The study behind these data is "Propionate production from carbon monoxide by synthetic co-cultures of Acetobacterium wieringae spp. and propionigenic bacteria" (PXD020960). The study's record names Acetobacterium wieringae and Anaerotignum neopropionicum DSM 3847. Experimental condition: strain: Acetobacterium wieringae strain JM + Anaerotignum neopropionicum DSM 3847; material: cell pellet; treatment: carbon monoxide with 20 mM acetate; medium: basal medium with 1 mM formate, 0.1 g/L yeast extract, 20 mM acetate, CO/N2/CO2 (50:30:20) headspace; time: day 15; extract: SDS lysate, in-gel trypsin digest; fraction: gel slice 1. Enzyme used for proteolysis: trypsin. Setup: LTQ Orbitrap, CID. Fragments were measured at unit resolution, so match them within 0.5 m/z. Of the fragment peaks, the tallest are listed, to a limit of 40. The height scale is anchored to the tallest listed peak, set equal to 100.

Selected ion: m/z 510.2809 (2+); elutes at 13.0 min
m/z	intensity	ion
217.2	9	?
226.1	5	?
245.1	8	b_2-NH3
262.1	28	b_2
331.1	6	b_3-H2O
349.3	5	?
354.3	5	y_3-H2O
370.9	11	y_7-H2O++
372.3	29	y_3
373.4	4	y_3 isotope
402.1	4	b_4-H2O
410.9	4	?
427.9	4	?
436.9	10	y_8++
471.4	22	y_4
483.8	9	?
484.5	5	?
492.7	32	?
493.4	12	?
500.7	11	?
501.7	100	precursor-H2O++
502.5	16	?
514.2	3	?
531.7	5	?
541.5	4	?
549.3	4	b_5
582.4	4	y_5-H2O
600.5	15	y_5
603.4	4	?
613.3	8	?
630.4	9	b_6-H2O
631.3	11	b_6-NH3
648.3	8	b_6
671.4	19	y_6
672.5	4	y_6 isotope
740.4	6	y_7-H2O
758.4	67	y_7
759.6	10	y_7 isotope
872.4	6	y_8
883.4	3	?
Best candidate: FNSAEVPKK
Estimated confidence: 0.99
Modifications: none; Precursor mass error: +2.5 ppm; Explained intensity: 74%; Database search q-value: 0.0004; Protein: Aldehyde-alcohol dehydrogenase (adhE, A0A136WFY6); Location: 768-776; Species: Anaerotignum neopropionicum; Measured neutral mass: 1018.547 Da; Order not shown by the fragments: P7-K9